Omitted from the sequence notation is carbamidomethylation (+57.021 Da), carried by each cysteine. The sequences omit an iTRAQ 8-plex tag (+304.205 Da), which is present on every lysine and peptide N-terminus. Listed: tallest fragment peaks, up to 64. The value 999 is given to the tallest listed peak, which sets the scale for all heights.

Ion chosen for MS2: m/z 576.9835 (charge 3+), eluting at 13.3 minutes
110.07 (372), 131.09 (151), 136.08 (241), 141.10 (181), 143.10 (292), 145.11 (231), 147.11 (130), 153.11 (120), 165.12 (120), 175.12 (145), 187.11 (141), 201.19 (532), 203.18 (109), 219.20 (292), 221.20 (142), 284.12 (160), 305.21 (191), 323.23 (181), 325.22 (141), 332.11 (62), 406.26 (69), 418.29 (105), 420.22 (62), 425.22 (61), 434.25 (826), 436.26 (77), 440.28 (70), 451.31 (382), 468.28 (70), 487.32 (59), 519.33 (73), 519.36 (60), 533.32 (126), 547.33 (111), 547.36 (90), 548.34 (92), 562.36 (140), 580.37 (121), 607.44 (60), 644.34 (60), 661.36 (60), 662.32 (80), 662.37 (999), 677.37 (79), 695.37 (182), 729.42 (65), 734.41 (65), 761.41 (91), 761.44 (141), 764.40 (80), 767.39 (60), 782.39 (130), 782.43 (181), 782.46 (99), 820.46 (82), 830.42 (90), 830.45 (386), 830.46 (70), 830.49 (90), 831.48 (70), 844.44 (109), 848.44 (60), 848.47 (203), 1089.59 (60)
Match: EIDVSVSDEK
Reliability: confident
Molecular formula: C60[13C]14H125N17[15N]2O27
Backbone bonds with an ion: 6 of 9
Measured neutral mass: 1727.929 Da
Stretches of unproven order: I2-D3, S7-E9
Peak labels:
- b3, 662.37
- b1, 434.25
- y1, 451.31
- b5, 848.47
- y4, 782.43
- b4, 761.44
- y2-H2O, 562.36
- y4-H2O, 764.40
- y3-H2O, 677.37
- b5-H2O, 830.46
- a1, 406.26
- b3-H2O, 644.34

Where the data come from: Sample organism: Arachis hypogaea. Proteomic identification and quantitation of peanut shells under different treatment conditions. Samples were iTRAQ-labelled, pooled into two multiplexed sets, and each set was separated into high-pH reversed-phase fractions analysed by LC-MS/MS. Sample conditions: run type: fraction series; material: shell; extract: high-pH reversed-phase peptide fraction; itraq channels: mixed treatment conditions. enzyme=trypsin. Spectra were acquired on TripleTOF 5600.